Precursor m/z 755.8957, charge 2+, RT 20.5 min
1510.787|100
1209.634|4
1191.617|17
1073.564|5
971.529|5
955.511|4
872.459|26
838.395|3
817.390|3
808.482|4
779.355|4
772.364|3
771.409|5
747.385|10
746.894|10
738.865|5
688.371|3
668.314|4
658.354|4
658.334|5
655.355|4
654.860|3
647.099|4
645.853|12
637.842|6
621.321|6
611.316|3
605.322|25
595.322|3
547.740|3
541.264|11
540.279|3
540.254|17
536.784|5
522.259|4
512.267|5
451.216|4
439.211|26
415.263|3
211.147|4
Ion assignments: b4 (439.211), a5 (512.267), b5-H2O (522.259), y10²⁺ (536.784), b5 (540.254), y11²⁺ (605.322), b6-H2O (621.321), y12-H2O²⁺ (645.853), y12²⁺ (654.860), y6 (658.334), prec-H2O²⁺ (746.894), prec-NH3²⁺ (747.385), y7 (771.409), y8 (872.459), y9 (971.529), b10-H2O (1073.564), y11-H2O (1191.617), y11 (1209.634), prec (1510.787)
Best match: AMVHTVTLTHSSAR (0.99)
Explained intensity: 77%; Bond coverage: 7 of 13; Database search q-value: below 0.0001; Organism: Caulobacter vibrioides; Stretches of unproven order: A1-M2, T9-R14

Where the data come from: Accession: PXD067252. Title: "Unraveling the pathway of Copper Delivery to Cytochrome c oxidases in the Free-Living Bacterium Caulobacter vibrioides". The sample was sourced from Caulobacter vibrioides NA1000. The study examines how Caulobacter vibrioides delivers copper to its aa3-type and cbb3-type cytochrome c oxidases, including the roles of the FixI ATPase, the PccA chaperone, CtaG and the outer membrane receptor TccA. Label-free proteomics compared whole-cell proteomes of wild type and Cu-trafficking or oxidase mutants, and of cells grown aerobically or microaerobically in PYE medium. Sample conditions: strain: NA1000; material: whole cells. Digest: trypsin. Data were collected on timsTOF Pro.